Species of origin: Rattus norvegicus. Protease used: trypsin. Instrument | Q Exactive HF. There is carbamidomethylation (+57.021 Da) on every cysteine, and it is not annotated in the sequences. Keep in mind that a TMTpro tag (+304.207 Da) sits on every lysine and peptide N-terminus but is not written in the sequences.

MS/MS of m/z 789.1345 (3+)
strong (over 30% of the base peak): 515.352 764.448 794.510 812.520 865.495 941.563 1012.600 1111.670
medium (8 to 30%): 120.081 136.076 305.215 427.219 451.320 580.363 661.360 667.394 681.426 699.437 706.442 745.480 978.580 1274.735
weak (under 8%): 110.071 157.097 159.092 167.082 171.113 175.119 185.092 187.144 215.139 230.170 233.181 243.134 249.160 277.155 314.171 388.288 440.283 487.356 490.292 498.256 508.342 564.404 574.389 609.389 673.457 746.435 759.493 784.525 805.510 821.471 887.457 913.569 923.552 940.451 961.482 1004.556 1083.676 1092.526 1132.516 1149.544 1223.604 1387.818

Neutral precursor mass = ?
Neutral mass: 2364.382 Da; formula: (m/z − 1.00728) × 3.

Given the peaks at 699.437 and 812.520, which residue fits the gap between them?
The residue mass of leucine or isoleucine (L/I) is 113.084, which matches the gap of 113.083.

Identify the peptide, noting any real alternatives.
PLPSLEAVYLITPSEK (confidence 0.99)

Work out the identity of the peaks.
1012.600 = b7, 941.563 = b6, 764.448 = y4, 515.352 = b2, 1111.670 = b8, 812.520 = b5, 794.510 = b5-H2O, 865.495 = y5, 451.320 = y1, 699.437 = b4, 136.076 = immonium Y, 681.426 = b4-H2O, 667.394 = y3, 427.219 = internal-PSLE, 1274.735 = b9, 978.580 = y6, 580.363 = y2, 305.215 = tag ion, 215.139 = internal-IT, 498.256 = internal-PSLEA, 243.134 = internal-LE, 187.144 = internal-IT-CO, 923.552 = b6-H2O, 249.160 = internal-YL-CO, 487.356 = a2, 185.092 = internal-PS, 314.171 = internal-LEA, 167.082 = internal-PS-H2O, 784.525 = a5, 277.155 = internal-YL, 746.435 = y4-H2O, 171.113 = internal-AV, 157.097 = internal-PS-CO, 913.569 = a6, 1083.676 = a8, 1387.818 = b10

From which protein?
Syntaxin-binding protein 1 (Stxbp1, P61765), residues 67 to 82.

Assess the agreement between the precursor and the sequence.
Using the theoretical m/z of 789.1340, one obtains an error of +0.6 ppm.

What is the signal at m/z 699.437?
m/z 699.437 corresponds to b4, i.e. the first 4 residues (PLPS), charge 1+.

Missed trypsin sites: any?
Count: 0.